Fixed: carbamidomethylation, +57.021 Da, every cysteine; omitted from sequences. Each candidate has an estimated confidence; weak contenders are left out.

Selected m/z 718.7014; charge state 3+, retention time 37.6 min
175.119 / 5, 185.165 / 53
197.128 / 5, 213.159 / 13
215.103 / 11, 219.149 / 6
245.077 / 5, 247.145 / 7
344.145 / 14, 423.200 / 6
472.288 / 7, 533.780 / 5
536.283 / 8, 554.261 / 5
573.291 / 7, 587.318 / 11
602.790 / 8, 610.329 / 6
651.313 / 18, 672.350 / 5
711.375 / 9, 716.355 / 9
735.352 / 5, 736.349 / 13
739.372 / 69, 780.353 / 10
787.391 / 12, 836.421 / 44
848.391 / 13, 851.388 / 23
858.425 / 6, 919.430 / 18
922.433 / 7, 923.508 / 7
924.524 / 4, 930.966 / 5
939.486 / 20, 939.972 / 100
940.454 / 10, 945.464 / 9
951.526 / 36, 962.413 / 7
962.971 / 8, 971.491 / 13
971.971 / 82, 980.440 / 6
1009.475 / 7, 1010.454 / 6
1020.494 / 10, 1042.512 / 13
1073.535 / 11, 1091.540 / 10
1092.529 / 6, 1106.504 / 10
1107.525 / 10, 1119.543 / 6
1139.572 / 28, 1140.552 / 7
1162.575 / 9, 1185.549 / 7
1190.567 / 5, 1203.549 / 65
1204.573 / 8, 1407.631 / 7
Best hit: LVPVREQEPPSAAEDITM(+15.99)R
ID confidence: 0.99
Modifications: oxidation on M18
Calculated mass: 2153.0787 Da
Error: +1.7 ppm
Bond coverage: 11 of 18
Precursor neutral mass: 2153.082 Da
Order taken from the database: L1-V2, P3-E8, T17-M18
Assignments:
PVREQE internal 739.372
y11 1203.549
a2 185.165
b8 951.526
y11-CH4SO 1139.572
y7 851.388
y5 651.313
y10-CH4SO 1042.512
b2 213.159
y7-CH4SO 787.391
y10 1106.504
y6 780.353
y9-CH4SO 945.464
y6-CH4SO 716.355
y4 536.283
y17-NH3^2+ 962.971
y8 922.433
y11-H2O 1185.549
y9 1009.475
y4-CH4SO 472.288
y8-CH4SO 858.425
y3 423.200
PVREQ internal 610.329
y1 175.119

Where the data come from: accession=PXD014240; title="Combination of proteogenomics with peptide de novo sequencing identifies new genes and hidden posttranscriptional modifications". Sample source (organism): Sordaria macrospora. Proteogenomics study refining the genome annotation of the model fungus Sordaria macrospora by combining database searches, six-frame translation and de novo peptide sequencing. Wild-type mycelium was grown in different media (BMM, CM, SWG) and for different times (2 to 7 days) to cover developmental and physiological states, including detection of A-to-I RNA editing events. Sample details: strain: R19027 (wild type); genotype: wild type; genome: PRJNA391581; material: mycelium; time: 7 days; medium: BMM liquid medium; method: trypsin digestion, pH 8. The peptides result from digestion with trypsin.